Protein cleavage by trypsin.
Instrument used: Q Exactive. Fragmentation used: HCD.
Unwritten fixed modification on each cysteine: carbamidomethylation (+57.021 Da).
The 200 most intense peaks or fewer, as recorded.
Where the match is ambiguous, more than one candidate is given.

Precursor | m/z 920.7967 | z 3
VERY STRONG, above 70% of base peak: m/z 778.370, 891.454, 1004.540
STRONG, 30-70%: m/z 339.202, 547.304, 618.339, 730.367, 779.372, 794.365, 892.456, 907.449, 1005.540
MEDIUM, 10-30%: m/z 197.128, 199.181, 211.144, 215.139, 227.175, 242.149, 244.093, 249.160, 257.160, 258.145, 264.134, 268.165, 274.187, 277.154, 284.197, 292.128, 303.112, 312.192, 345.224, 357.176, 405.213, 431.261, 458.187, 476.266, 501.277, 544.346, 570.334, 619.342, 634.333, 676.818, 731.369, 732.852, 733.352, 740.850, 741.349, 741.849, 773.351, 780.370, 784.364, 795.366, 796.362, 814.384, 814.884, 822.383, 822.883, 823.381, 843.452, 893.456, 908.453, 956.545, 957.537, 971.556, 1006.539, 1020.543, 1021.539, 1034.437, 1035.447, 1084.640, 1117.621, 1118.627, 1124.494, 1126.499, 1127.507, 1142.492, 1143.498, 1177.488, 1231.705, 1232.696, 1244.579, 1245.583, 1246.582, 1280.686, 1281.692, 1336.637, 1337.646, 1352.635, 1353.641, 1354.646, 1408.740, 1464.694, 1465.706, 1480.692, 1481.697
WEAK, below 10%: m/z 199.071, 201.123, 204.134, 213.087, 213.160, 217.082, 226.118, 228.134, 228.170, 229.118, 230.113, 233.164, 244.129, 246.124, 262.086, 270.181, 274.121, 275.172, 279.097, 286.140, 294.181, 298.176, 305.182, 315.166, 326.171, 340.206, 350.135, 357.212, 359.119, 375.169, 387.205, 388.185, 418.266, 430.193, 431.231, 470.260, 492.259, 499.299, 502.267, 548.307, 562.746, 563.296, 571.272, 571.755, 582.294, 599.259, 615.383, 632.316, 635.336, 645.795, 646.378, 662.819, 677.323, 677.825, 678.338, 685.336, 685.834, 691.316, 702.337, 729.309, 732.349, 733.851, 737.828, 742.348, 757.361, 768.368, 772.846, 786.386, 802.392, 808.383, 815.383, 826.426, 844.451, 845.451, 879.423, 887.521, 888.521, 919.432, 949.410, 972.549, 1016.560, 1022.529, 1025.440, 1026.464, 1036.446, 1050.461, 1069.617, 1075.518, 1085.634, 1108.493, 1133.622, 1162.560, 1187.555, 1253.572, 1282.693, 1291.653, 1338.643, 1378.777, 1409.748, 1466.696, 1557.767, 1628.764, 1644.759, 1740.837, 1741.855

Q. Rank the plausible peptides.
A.
* VAIM(ox)TDHPCTPIQYLILCAAMAVR, 99%

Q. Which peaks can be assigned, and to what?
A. 257.160 (y2-NH3), 274.121 (int AAM), 274.187 (y2), 284.197 (b3), 294.181 (int TPI-H2O), 303.112 (int CAA), 312.192 (int TPI), 339.202 (int PIQ), 340.206 (int PIQ M+1), 345.224 (y3), 387.205 (int ILC), 405.213 (int IQY), 431.231 (b4), 476.266 (y4), 502.267 (int PIQY), 547.304 (y5), 548.307 (y5 M+1), 562.746 (b10-H2O²⁺), 571.755 (b10²⁺), 618.339 (y6), 619.342 (y6 M+1), 676.818 (b12²⁺), 677.323 (b12²⁺ M+1), 677.825 (b12²⁺ M+2), 740.850 (b13²⁺), 741.349 (b13²⁺ M+1), 741.849 (b13²⁺ M+2), 742.348 (b13²⁺ M+3), 778.370 (y7), 779.372 (y7 M+1), 780.370 (y7 M+2), 784.364 (b7), 822.383 (b14²⁺), 822.883 (b14²⁺ M+1), 823.381 (b14²⁺ M+2), 891.454 (y8), 892.456 (y8 M+1), 893.456 (y8 M+2), 1004.540 (y9), 1005.540 (y9 M+1), 1006.539 (y9 M+2), 1117.621 (y10), 1118.627 (y10 M+1), 1124.494 (b10-H2O), 1142.492 (b10), 1143.498 (b10 M+1), 1280.686 (y11), 1281.692 (y11 M+1), 1282.693 (y11 M+2), 1352.635 (b12), 1353.641 (b12 M+1), 1354.646 (b12 M+2), 1408.740 (y12), 1409.748 (y12 M+1), 1480.692 (b13), 1481.697 (b13 M+1)

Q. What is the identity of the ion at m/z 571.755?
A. The signal at m/z 571.755 is annotated b10²⁺: the first 10 residues (VAIMTDHPCT), charge 2+.

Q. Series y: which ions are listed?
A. y2, y3, y4, y5, y6, y7, y8, y9, y10, y11 and y12.

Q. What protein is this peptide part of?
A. Amidohydrolase (Cthe_1777, A3DGB9, Acetivibrio thermocellus), residues 307 to 330.

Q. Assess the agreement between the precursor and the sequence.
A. Calculated m/z 920.7950 implies an error of +1.9 ppm.